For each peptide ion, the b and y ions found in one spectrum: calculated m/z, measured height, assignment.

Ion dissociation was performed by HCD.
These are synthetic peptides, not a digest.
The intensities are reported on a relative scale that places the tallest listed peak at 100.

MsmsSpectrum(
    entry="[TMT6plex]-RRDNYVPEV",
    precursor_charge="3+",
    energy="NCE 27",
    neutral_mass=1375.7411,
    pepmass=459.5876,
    masses=[118.086, 329.203, 344.182, 386.225, 467.756, 517.291, 565.817, 630.338],
    heights=[19, 2, 16, 2, 13, 75, 3, 100],
    label=["y1", "b3²⁺", "y3", "b4²⁺", "b5²⁺", "b6²⁺", "b7²⁺", "b8²⁺"]
)

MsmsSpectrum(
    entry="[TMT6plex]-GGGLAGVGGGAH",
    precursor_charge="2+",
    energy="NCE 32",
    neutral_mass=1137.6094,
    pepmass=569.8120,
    masses=[156.077, 227.114, 284.135, 287.192, 341.157, 344.213, 398.178, 401.235, 497.247, 514.319, 554.268],
    heights=[100, 14, 7, 1, 7, 2, 15, 5, 2, 14, 5],
    label=["y1", "y2", "y3", "b1", "y4", "b2", "y5", "b3", "y6", "b4", "y7"]
)

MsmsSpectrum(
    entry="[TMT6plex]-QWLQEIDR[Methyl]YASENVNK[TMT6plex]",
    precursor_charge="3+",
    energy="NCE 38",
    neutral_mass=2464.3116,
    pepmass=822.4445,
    masses=[358.229, 376.276, 490.319, 544.308, 589.387, 656.864, 657.392, 662.365, 703.430, 719.878, 738.396, 773.914, 776.420, 785.451, 817.430, 832.473, 840.941, 881.952, 904.971, 914.493, 919.505, 938.973, 961.513, 988.507, 990.542, 1027.577, 1045.529, 1054.552, 1142.604, 1323.722],
    heights=[88, 40, 52, 46, 20, 6, 45, 100, 28, 5, 5, 5, 25, 29, 25, 13, 12, 17, 19, 39, 28, 23, 27, 9, 20, 16, 15, 48, 37, 4],
    label=["b1", "y1", "y2", "b2", "y3", "b8²⁺", "b3", "y9²⁺", "y4", "y10²⁺", "b9²⁺", "b10²⁺", "y11²⁺", "b4", "b11²⁺", "y5", "y12²⁺", "b12²⁺", "y13²⁺", "b5", "y6", "b13²⁺", "y14²⁺", "b14²⁺", "y7", "b6", "b15²⁺", "y15²⁺", "b7", "y9"]
)

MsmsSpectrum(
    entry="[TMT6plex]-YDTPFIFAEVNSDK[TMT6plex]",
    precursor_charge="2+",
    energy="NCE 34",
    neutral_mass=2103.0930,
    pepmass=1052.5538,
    masses=[376.276, 393.234, 491.303, 508.260, 578.335, 609.308, 692.378, 706.361, 748.403, 791.446, 853.429, 920.489, 966.513, 991.526, 1113.582, 1138.594, 1184.619, 1251.678, 1313.661, 1398.747, 1412.730, 1495.799, 1526.773, 1596.847, 1711.874, 1728.832],
    heights=[75, 18, 9, 100, 16, 54, 25, 3, 1, 20, 25, 14, 27, 18, 12, 30, 8, 9, 11, 3, 4, 23, 2, 11, 3, 4],
    label=["y1", "b1", "y2", "b2", "y3", "b3", "y4", "b4", "y11²⁺", "y5", "b5", "y6", "b6", "y7", "b7", "y8", "b8", "y9", "b9", "y10", "b10", "y11", "b11", "y12", "y13", "b13"]
)

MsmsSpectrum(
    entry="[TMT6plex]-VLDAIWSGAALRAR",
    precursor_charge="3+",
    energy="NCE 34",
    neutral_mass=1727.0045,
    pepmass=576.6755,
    masses=[175.119, 246.156, 329.239, 357.722, 401.238, 494.278, 557.350, 586.338, 628.387, 643.852, 700.394, 714.437, 741.471, 741.935, 777.454, 801.469],
    heights=[31, 8, 15, 8, 23, 46, 62, 100, 69, 8, 23, 15, 69, 15, 15, 15],
    label=["y1", "y2", "b1", "y7²⁺", "y8²⁺", "y9²⁺", "b3", "y11²⁺", "b4", "y12²⁺", "y13²⁺", "y7", "b5", "b12²⁺", "b13²⁺", "y8"]
)

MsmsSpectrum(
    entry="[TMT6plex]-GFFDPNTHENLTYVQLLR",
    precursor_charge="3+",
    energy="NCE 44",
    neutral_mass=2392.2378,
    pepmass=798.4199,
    masses=[175.119, 287.192, 288.203, 401.287, 434.260, 529.346, 581.328, 628.414, 637.804, 694.825, 696.355, 791.477, 892.525, 907.451, 980.500, 1005.609, 1008.499, 1119.652, 1248.695, 1385.754],
    heights=[22, 13, 5, 3, 21, 4, 15, 4, 2, 2, 100, 7, 9, 10, 4, 4, 4, 10, 9, 1],
    label=["y1", "b1", "y2", "y3", "b2", "y4", "b3", "y5", "b9²⁺", "b10²⁺", "b4", "y6", "y7", "b6", "y16²⁺", "y8", "b7", "y9", "y10", "y11"]
)

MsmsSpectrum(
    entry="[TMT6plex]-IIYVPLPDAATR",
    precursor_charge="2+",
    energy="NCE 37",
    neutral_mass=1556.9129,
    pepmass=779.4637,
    masses=[175.119, 276.167, 343.254, 347.204, 418.241, 456.338, 533.268, 619.402, 630.321, 718.470, 743.405, 815.523, 840.457, 928.607, 939.526, 1102.589, 1140.687, 1215.673, 1383.808],
    heights=[25, 3, 85, 4, 100, 61, 2, 82, 11, 67, 2, 2, 70, 15, 18, 30, 5, 36, 2],
    label=["y1", "y2", "b1", "y3", "y4", "b2", "y5", "b3", "y6", "b4", "y7", "b5", "y8", "b6", "y9", "y10", "b8", "y11", "b11"]
)

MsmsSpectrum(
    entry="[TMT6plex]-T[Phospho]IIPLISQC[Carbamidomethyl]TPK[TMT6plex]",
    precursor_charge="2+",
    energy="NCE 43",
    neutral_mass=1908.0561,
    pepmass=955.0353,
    masses=[376.276, 411.184, 473.328, 524.268, 574.376, 637.352, 734.407, 847.489, 862.465, 949.497, 1062.582, 1175.666, 1272.718],
    heights=[33, 28, 100, 4, 12, 8, 11, 2, 4, 12, 4, 1, 7],
    label=["y1", "b1", "y2", "b2", "y3", "b3", "y4", "b5", "y5", "y6", "y7", "y8", "y9"]
)

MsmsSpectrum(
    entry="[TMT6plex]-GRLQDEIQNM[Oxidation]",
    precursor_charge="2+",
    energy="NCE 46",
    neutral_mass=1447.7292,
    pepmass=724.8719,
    masses=[166.053, 280.096, 400.235, 443.293, 464.756, 521.298, 556.377, 585.327, 684.435, 799.462, 928.505, 1041.589],
    heights=[23, 4, 100, 13, 47, 6, 14, 10, 9, 67, 28, 7],
    label=["y1", "y2", "b5²⁺", "b2", "b6²⁺", "b7²⁺", "b3", "b8²⁺", "b4", "b5", "b6", "b7"]
)

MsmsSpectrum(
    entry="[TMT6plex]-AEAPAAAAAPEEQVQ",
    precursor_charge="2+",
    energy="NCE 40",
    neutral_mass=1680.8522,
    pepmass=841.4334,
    masses=[147.076, 246.145, 301.207, 430.250, 501.287, 598.340, 669.377, 729.341, 740.414, 811.451, 882.488, 953.525, 1179.621],
    heights=[42, 21, 22, 87, 100, 12, 67, 2, 77, 71, 63, 30, 1],
    label=["y1", "y2", "b1", "b2", "b3", "b4", "b5", "y6", "b6", "b7", "b8", "b9", "b11"]
)